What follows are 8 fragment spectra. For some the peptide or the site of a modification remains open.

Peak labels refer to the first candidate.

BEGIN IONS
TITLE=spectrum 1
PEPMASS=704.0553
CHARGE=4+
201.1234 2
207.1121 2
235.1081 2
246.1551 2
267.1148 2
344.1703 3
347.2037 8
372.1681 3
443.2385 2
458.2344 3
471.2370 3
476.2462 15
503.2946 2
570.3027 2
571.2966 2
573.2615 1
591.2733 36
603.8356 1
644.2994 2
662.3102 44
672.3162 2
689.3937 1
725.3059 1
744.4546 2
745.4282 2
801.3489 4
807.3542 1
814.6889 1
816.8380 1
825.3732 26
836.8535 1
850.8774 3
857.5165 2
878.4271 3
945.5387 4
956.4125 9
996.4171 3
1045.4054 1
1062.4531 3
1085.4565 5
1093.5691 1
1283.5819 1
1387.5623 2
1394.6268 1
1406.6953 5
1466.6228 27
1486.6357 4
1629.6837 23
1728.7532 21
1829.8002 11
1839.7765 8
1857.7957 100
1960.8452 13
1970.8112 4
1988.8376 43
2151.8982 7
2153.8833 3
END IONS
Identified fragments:
m/z 246.1551: y2
m/z 347.2037: y3
m/z 476.2462: y4
m/z 591.2733: y5
m/z 662.3102: y6
m/z 825.3732: y7
m/z 956.4125: y8
m/z 1085.4565: y9
m/z 372.1681: b4
m/z 471.2370: b5
m/z 570.3027: b6
m/z 1466.6228: b14
m/z 1629.6837: b15
m/z 1728.7532: b16
m/z 1857.7957: b17
m/z 1988.8376: b18
m/z 2151.8982: b19
m/z 458.2344: y4-H2O
m/z 573.2615: y5-H2O
m/z 644.2994: y6-H2O
m/z 1839.7765: b17-H2O
m/z 1970.8112: b18-H2O
m/z 344.1703: a4
m/z 443.2385: a5
m/z 1829.8002: a17
m/z 1960.8452: a18
m/z 207.1121: YA-CO internal
m/z 235.1081: YA internal
Shortlist:
1) GGAWVVVDSQINSDYVEMYADETAR with a calcium ion in place of two protons (+37.947 Da) (unlocalised) (90%)
Precursor neutral mass: 2812.192 Da

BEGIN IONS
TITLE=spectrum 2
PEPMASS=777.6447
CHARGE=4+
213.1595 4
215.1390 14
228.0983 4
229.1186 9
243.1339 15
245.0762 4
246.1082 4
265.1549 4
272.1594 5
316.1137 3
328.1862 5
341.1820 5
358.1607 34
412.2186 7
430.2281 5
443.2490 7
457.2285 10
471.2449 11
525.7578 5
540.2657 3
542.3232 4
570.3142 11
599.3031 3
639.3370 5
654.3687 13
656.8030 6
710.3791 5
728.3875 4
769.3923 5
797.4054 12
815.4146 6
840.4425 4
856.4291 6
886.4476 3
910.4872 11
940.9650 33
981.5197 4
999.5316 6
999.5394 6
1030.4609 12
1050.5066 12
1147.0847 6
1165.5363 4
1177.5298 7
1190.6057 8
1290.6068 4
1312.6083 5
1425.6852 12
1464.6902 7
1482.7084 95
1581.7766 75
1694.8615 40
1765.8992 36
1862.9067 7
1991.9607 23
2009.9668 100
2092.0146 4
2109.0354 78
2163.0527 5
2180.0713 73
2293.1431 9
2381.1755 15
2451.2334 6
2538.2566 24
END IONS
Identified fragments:
m/z 654.3687: y5
m/z 769.3923: y6
m/z 856.4291: y7
m/z 1050.5066: y8
m/z 525.7578: y8²⁺
m/z 1165.5363: y9
m/z 1312.6083: y10
m/z 656.8030: y10²⁺
m/z 1425.6852: y11
m/z 1482.7084: y12
m/z 1581.7766: y13
m/z 1694.8615: y14
m/z 1765.8992: y15
m/z 940.9650: y16²⁺
m/z 2009.9668: y17
m/z 2109.0354: y18
m/z 2180.0713: y19
m/z 2293.1431: y20
m/z 1147.0847: y20²⁺
m/z 1190.6057: y21²⁺
m/z 2451.2334: y22
m/z 2538.2566: y23
m/z 243.1339: b2
m/z 358.1607: b3
m/z 471.2449: b4
m/z 570.3142: b5
m/z 728.3875: b7
m/z 815.4146: b8
m/z 999.5394: b10
m/z 1464.6902: y12-H2O
m/z 1862.9067: y16-H2O
m/z 1991.9607: y17-H2O
m/z 2092.0146: y18-NH3
m/z 2163.0527: y19-NH3
m/z 639.3370: b6-H2O
m/z 710.3791: b7-H2O
m/z 797.4054: b8-H2O
m/z 910.4872: b9-H2O
m/z 981.5197: b10-H2O
m/z 215.1390: a2
m/z 443.2490: a4
m/z 213.1595: LV internal
m/z 228.0983: SAS-H2O internal
m/z 229.1186: DL internal
m/z 245.0762: ED internal
m/z 246.1082: SAS internal
m/z 272.1594: ASL internal
m/z 316.1137: EDA internal
m/z 328.1862: DLV internal
m/z 457.2285: EDLV internal
Shortlist:
1) IEDLVSASLAVEDALVGLFDH(+57.02)SDHTLQR (75%)
2) something else (25%)
Precursor neutral mass: 3106.550 Da

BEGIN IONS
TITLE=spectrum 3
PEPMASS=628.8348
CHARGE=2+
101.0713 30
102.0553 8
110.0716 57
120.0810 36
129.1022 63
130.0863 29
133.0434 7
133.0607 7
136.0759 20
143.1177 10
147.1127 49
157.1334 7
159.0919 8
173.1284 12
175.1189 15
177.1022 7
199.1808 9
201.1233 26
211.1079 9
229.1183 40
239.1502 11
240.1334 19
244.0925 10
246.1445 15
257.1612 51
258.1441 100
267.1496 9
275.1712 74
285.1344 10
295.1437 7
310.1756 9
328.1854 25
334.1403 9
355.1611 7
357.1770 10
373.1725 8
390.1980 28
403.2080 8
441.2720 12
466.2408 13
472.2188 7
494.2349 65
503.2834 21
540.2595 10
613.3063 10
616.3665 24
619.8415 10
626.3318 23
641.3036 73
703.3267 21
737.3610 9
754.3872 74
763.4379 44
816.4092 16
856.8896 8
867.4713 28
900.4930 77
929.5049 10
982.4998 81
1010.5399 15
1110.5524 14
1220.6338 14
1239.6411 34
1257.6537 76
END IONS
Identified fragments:
m/z 147.1127: y1
m/z 275.1712: y2
m/z 390.1980: y3
m/z 503.2834: y4
m/z 616.3665: y5
m/z 763.4379: y6
m/z 900.4930: y7
m/z 229.1183: b2
m/z 357.1770: b3
m/z 494.2349: b4
m/z 641.3036: b5
m/z 754.3872: b6
m/z 867.4713: b7
m/z 982.4998: b8
m/z 1110.5524: b9
m/z 129.1022: y1-H2O
m/z 130.0863: y1-NH3
m/z 257.1612: y2-H2O
m/z 258.1441: y2-NH3
m/z 373.1725: y3-NH3
m/z 1010.5399: y8-H2O
m/z 211.1079: b2-H2O
m/z 737.3610: b6-NH3
m/z 201.1233: a2
m/z 466.2408: a4
m/z 613.3063: a5
m/z 244.0925: DQ internal
m/z 285.1344: HF internal
m/z 101.0713: imm Q
m/z 110.0716: imm H
m/z 120.0810: imm F
Shortlist:
1) (+27.99)-SLQHFLLDQK (65%)
2) S(+27.99)LQHFLLDQK (25%)
Same sequence; the site is what is uncertain.
Precursor neutral mass: 1255.655 Da

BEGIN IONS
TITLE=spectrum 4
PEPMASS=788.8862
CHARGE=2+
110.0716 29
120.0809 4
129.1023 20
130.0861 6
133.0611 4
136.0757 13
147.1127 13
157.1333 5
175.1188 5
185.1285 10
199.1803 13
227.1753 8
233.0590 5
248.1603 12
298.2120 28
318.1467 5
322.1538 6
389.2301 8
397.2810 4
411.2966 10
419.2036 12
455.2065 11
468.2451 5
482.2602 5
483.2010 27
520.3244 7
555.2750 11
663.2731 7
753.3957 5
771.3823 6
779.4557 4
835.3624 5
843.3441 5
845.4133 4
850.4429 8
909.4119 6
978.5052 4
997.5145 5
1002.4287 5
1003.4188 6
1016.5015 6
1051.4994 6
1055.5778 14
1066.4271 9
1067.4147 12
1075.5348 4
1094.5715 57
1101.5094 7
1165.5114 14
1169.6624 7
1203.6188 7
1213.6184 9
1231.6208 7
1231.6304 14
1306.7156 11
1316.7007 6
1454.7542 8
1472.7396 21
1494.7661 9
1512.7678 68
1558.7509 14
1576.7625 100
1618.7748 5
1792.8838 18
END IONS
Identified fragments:
m/z 147.1127: y1
m/z 248.1603: y2
m/z 468.2451: y4
m/z 555.2750: y5
m/z 997.5145: y9
m/z 1094.5715: y10
m/z 1231.6304: y11
m/z 233.0590: b2
m/z 483.2010: b4
m/z 909.4119: b8
m/z 455.2065: b8²⁺
m/z 129.1023: y1-H2O
m/z 130.0861: y1-NH3
m/z 1213.6184: y11-H2O
m/z 419.2036: b4-CH4SO
m/z 845.4133: b8-CH4SO
m/z 318.1467: a3
m/z 1576.7625: precursor
m/z 110.0716: imm H
m/z 136.0757: imm Y
Shortlist:
1) (+27.99)-M(+15.99)GLHPSEIISGYTK (85%)
2) something else (15%)
PTMs: formylation on the N-terminus and oxidation on M1; Precursor neutral mass: 1575.758 Da

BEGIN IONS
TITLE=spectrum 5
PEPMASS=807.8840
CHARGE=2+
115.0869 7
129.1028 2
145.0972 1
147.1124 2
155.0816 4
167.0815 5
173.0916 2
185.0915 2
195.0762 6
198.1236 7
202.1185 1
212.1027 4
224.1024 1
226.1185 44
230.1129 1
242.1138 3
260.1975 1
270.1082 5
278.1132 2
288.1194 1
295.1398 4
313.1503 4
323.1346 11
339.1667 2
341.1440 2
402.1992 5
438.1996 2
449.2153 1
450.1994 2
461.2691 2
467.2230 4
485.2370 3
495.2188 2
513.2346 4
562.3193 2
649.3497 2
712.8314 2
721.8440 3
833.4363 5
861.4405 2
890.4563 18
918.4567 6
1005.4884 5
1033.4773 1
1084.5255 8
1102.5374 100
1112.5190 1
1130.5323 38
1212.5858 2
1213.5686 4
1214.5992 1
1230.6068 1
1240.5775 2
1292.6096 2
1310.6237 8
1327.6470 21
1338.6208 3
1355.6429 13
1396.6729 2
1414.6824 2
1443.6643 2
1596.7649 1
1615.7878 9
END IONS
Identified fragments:
m/z 147.1124: y1
m/z 260.1975: y2
m/z 461.2691: y5
m/z 562.3193: y6
m/z 649.3497: y7
m/z 833.4363: y9
m/z 890.4563: y10
m/z 1005.4884: y11
m/z 1102.5374: y12
m/z 1230.6068: y13
m/z 1327.6470: y14
m/z 721.8440: y15²⁺
m/z 173.0916: b2
m/z 288.1194: b3
m/z 513.2346: b5
m/z 129.1028: y1-H2O
m/z 1084.5255: y12-H2O
m/z 1212.5858: y13-H2O
m/z 1213.5686: y13-NH3
m/z 1310.6237: y14-NH3
m/z 712.8314: y15-H2O²⁺
m/z 155.0816: b2-H2O
m/z 270.1082: b3-H2O
m/z 495.2188: b5-H2O
m/z 145.0972: a2
m/z 485.2370: a5
m/z 167.0815: PS-H2O internal
m/z 185.0915: PS internal
m/z 198.1236: PQ-CO internal
m/z 224.1024: GPS-H2O internal
m/z 226.1185: PQ internal
m/z 242.1138: GPS internal
m/z 323.1346: S(+27.99)PQ-H2O internal
m/z 341.1440: S(+27.99)PQ internal
m/z 438.1996: S(+27.99)PQP internal
Shortlist:
1) ATS(+27.99)PQPDGPSSTGGSLK (75%)
2) (+27.99)-ATSPQPDGPSSTGGSLK (10%)
3) something else (15%)
Same sequence; the site is what is uncertain.
Precursor neutral mass: 1613.753 Da

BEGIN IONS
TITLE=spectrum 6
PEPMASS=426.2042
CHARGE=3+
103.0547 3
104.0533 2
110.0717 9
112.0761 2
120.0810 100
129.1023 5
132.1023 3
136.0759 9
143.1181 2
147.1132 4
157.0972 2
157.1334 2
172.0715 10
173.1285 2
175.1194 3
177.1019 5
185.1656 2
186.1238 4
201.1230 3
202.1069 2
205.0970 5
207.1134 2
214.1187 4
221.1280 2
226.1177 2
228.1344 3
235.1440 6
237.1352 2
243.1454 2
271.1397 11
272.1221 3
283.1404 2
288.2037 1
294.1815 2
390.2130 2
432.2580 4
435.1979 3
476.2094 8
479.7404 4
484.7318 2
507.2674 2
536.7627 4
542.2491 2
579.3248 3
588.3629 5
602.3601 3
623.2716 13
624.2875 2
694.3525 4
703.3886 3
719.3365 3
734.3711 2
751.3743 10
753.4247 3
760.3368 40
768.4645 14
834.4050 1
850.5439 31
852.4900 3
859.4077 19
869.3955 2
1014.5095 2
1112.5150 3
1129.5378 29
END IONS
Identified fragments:
m/z 476.2094: y4
m/z 623.2716: y5
m/z 760.3368: y6
m/z 859.4077: y7
m/z 479.7404: y8²⁺
m/z 536.7627: y9²⁺
m/z 1129.5378: y10
m/z 205.0970: b2
m/z 1112.5150: y10-NH3
m/z 177.1019: a2
m/z 172.0715: GN internal
m/z 186.1238: NV-CO internal
m/z 214.1187: NV internal
m/z 237.1352: VH internal
m/z 271.1397: GNV internal
m/z 110.0717: imm H
m/z 120.0810: imm F
Shortlist:
1) FGNVVHFGERD (99%)
PTMs: none; Precursor neutral mass: 1275.591 Da

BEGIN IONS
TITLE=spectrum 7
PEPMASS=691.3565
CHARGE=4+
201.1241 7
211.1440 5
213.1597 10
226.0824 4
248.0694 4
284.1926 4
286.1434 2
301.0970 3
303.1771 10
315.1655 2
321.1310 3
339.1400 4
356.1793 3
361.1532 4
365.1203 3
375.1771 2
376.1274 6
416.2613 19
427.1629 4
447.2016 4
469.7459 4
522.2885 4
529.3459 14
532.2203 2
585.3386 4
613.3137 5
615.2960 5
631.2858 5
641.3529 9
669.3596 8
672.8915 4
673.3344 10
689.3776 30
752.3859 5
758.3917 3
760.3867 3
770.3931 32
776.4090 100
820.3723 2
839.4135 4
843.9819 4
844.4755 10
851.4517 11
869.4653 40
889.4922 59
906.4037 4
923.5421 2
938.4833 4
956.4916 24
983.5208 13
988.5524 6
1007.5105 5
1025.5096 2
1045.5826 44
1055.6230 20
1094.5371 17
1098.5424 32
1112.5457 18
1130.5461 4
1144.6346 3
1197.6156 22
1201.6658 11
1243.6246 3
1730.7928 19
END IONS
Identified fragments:
m/z 303.1771: y2
m/z 416.2613: y3
m/z 529.3459: y4
m/z 689.3776: y5
m/z 776.4090: y6
m/z 889.4922: y7
m/z 988.5524: y8
m/z 1045.5826: y9
m/z 1144.6346: y10
m/z 1201.6658: y11
m/z 760.3867: y14²⁺
m/z 641.3529: b5
m/z 770.3931: b6
m/z 869.4653: b7
m/z 956.4916: b8
m/z 1130.5461: b10
m/z 1243.6246: b11
m/z 758.3917: y6-H2O
m/z 752.3859: b6-H2O
m/z 851.4517: b7-H2O
m/z 938.4833: b8-H2O
m/z 469.7459: b8-H2O²⁺
m/z 1025.5096: b9-H2O
m/z 1112.5457: b10-H2O
m/z 613.3137: b11-H2O²⁺
m/z 201.1241: SL internal
m/z 213.1597: VI internal
m/z 248.0694: C(+57.02)S internal
m/z 315.1655: SAGV internal
m/z 361.1532: SLC(+57.02) internal
m/z 376.1274: C(+57.02)SAG internal
Shortlist:
1) (+27.99)-ILKEEEVSSSLC(+57.02)SAGVGVISC(+57.02)IIQR (85%)
2) something else (15%)
PTMs: formylation on the N-terminus, carbamidomethylation on C12 and carbamidomethylation on C21; Precursor neutral mass: 2761.397 Da

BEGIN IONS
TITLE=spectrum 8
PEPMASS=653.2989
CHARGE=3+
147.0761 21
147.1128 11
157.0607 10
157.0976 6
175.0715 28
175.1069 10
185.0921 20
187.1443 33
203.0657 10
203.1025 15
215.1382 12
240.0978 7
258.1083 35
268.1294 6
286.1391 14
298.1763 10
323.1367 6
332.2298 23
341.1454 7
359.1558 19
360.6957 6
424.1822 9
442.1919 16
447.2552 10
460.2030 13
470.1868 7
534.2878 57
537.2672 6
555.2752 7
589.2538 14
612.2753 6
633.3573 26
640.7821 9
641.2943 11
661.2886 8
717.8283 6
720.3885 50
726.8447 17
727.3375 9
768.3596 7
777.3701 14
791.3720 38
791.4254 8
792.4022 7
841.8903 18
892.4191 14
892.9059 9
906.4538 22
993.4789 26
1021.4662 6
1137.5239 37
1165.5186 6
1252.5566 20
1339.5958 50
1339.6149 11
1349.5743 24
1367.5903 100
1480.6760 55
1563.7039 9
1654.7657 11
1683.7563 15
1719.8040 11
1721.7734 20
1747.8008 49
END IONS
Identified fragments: none
Shortlist: unassigned
Precursor neutral mass: 1956.875 Da

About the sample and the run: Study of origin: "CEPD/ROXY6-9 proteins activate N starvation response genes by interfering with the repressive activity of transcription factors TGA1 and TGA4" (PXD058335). Sampled organism(s): Arabidopsis thaliana. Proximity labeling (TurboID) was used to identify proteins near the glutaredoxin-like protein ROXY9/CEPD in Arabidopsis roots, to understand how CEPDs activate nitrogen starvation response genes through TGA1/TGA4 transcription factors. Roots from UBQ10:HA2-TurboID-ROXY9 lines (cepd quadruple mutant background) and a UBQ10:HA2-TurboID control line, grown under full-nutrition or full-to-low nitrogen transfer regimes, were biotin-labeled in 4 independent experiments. Protein digestion was performed with trypsin. MS instrument: Q Exactive HF. Where isotope peaks gave a fragment's charge, it was converted to its singly charged m/z.